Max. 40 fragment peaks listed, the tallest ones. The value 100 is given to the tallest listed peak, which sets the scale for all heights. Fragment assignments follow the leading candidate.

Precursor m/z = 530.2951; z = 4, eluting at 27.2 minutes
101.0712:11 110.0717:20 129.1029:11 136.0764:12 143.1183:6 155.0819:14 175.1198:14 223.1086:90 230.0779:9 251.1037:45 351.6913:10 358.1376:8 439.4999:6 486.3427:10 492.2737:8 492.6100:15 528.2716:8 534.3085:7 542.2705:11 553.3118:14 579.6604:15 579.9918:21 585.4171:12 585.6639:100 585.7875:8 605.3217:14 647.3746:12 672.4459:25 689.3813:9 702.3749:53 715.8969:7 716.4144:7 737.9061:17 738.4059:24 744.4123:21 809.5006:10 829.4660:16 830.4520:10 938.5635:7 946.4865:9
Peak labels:
101.0712 Imm-Q
110.0717 Imm-H
136.0764 Imm-Y
155.0819 internal PG
175.1198 y1+
223.1086 a2+
251.1037 b2+
439.4999 y16++++
486.3427 y4+
534.3085 y14+++
553.3118 y15+++
585.4171 y5+
585.6639 y16+++
647.3746 y11++
672.4459 y6+
715.8969 y12++
744.4123 y13++
809.5006 y7+
829.4660 y15++
Putative peptide: SYIPGIGHNLQEHSVVLVR
Assignment confidence: confident, 99%
PTMs: none
Precursor mass error: +6.2 ppm
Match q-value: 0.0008
Termini: one end was not made by the enzyme
Order not fixed by the main ion series: S1-Y2, N9-E12, V16-V18

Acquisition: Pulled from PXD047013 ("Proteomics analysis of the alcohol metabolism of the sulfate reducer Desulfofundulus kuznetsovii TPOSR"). The sample originates from Desulfofundulus sp. TPOSR. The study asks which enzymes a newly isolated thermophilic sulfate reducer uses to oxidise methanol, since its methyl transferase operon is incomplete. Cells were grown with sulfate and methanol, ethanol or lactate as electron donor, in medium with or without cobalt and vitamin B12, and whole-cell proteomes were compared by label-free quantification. The sample: strain: TPOSR (DSM 110707); genome: GCF_011393055.1; material: cells; treatment: lactate (20 mM) as electron donor; time: mid-exponential phase. The protein sample was treated with trypsin for digestion. The instrument in this experiment was Orbitrap Exploris 480; ions were fragmented by HCD.